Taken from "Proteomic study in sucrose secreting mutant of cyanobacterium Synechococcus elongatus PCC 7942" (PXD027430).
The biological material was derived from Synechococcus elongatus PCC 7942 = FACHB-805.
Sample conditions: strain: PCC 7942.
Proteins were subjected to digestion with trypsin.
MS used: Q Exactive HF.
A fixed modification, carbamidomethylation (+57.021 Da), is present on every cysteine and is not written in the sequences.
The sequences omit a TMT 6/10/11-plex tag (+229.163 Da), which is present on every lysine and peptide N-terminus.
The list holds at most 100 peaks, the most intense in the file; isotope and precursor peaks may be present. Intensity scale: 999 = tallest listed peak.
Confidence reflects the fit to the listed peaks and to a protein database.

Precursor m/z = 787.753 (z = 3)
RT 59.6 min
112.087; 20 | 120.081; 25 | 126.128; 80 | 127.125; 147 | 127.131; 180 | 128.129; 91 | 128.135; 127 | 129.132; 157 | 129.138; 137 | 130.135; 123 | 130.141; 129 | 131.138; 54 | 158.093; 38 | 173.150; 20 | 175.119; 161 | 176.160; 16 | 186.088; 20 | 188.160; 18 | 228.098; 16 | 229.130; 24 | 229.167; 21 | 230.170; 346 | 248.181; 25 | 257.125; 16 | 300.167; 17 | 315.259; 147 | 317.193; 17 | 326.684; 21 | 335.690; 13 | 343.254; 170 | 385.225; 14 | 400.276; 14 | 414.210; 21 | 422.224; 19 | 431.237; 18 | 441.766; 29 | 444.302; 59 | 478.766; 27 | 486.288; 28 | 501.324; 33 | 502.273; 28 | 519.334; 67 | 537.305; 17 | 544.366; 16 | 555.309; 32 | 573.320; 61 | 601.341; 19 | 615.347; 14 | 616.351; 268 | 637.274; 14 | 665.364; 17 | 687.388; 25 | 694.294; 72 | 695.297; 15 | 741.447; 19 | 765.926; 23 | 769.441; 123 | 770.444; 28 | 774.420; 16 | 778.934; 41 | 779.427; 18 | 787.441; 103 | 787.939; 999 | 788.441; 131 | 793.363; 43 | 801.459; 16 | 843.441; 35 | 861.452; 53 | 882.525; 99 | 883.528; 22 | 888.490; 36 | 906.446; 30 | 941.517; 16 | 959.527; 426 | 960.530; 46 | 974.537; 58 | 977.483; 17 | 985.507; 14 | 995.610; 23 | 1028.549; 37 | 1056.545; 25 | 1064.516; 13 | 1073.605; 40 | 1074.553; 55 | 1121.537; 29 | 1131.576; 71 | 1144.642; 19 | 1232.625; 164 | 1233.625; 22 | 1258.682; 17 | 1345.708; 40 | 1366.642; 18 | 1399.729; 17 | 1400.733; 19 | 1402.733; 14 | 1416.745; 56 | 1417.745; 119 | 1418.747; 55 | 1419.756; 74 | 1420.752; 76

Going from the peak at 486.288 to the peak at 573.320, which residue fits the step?
Between the peaks lies a gap of 87.032, matching serine (S), for which the residue mass is 87.032.

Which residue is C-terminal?
R, arginine.

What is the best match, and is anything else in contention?
NAASPVLIGSTGSALVGTCGGSR
Confidence in the match: almost certain
Also possible: none

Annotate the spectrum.
mz,ion
175.119,y1+
637.274,y6+
694.294,y7+
793.363,y8+
906.446,y9+
977.483,y10+
1064.516,y11+
1121.537,y12+
1366.642,y15+
486.288,b3+
573.320,b4+
769.441,b6+
882.525,b7+
995.610,b8+
158.093,y1-NH3+
555.309,b4-H2O+
741.447,a6+
112.087,immonium R-NH3
230.170,tag ion
126.128,tag reporter
127.125,tag reporter
127.131,tag reporter
128.129,tag reporter
128.135,tag reporter
129.132,tag reporter
129.138,tag reporter
130.135,tag reporter
130.141,tag reporter
131.138,tag reporter
695.297,y7+ 13C
770.444,b6+ 13C
883.528,b7+ 13C

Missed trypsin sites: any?
None were missed.

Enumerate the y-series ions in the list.
y1, y6, y7, y8, y9, y10, y11, y12 and y15.

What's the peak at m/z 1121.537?
Peak at m/z 1121.537, assigned y12+: the last 12 residues (GSALVGTCGGSR), charge 1+.